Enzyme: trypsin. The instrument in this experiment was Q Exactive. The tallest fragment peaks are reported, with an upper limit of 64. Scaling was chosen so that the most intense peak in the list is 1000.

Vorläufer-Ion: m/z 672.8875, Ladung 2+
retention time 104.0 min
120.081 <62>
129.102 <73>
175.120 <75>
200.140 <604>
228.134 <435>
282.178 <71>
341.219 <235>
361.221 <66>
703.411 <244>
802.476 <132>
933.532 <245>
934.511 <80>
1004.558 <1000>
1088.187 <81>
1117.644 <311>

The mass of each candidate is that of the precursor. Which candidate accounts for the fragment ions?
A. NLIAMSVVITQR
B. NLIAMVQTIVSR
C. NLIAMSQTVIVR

The answer is B.

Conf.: near certain
Annotated peaks: y1 +R (175.120); y3 +VS (361.221); y6 +QTI (703.411); y7 +V (802.476); y8 +M (933.532); y9 +A (1004.558); y10 +I (1117.644); b2 +NL (228.134); b3 +I (341.219); a2 (200.140)